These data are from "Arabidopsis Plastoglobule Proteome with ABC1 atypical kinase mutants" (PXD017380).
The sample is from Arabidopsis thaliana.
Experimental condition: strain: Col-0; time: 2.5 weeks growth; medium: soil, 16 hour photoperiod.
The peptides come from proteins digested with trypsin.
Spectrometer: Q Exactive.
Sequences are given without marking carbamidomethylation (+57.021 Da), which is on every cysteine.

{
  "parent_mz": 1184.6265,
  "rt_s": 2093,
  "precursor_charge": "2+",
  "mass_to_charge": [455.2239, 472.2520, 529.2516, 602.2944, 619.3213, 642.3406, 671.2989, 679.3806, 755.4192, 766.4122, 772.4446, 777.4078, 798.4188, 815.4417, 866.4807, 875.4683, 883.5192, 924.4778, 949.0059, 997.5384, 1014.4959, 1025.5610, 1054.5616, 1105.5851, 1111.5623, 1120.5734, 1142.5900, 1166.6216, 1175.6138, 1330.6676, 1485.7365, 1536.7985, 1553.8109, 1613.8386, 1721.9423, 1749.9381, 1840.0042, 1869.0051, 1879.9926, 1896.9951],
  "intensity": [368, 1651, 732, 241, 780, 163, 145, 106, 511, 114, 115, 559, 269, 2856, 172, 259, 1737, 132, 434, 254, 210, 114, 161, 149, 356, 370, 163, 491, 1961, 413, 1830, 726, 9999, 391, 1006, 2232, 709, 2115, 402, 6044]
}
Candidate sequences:
1) RWADIIKPGSVNTDPVFPNNK (confidence 99%)
Calculated mass: 2367.2335 Da
Precursor mass error: +2.1 ppm
Backbone bonds with an ion: 10 of 20
Measured neutral mass: 2367.238 Da
Assignments: 472.2520 = y4 | 619.3213 = y5 | 815.4417 = y7 | 1485.7365 = y14 | 1613.8386 = y15 | 1840.0042 = y17 | 529.2516 = b4 | 642.3406 = b5 | 755.4192 = b6 | 883.5192 = b7 | 1553.8109 = b14 | 777.4078 = b14^2 | 1749.9381 = b16 | 875.4683 = b16^2 | 1896.9951 = b17 | 949.0059 = b17^2 | 997.5384 = b18^2 | 1054.5616 = b19^2 | 1111.5623 = b20^2 | 455.2239 = y4-NH3 | 602.2944 = y5-NH3 | 798.4188 = y7-NH3 | 1014.4959 = y9-NH3 | 866.4807 = b7-NH3 | 1536.7985 = b14-NH3 | 1879.9926 = b17-NH3 | 1721.9423 = a16 | 1869.0051 = a17 | 1175.6138 = prec-H2O^2